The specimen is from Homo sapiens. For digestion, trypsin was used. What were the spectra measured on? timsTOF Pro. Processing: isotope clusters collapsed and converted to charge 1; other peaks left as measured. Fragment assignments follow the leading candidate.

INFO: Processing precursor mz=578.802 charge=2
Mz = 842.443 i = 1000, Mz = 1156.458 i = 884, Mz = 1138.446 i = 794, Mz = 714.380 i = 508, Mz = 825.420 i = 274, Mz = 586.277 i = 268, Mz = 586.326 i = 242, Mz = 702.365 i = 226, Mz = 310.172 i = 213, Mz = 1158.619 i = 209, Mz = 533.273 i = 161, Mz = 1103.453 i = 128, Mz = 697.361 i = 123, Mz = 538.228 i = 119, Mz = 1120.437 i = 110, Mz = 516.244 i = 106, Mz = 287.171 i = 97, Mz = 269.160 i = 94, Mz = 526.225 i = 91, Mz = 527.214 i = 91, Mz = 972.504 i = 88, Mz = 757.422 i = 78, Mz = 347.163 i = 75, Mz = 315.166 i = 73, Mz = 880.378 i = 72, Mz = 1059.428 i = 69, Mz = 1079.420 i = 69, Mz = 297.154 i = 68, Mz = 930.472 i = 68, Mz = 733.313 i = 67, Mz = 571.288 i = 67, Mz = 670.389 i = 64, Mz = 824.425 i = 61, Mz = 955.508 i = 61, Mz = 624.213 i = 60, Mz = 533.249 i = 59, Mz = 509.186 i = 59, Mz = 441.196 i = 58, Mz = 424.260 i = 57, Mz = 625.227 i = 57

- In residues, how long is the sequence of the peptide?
  Its length is 10 residues.

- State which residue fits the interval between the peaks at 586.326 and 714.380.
  gap=128.054; residue=glutamine (Q); residue mass=128.059

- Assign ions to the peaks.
  y2 +YK = 310.172, y4 +YI = 586.326, y5 +Q = 714.380, y6 +Q = 842.443, y7 +I = 955.508, b4 = 315.166, b6 +QQ = 571.288, y5-NH3 = 697.361, y6-NH3 = 825.420, b4-H2O = 297.154, a4 = 287.171, IQQY internal = 533.273

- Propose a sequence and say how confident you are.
  GGSIQQYIYK, probability 99%

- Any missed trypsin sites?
  It has none.

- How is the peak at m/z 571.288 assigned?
  The signal at m/z 571.288 corresponds to b6, namely the first 6 residues (GGSIQQ), charge 1+.

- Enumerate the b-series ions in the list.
  b4 and b6.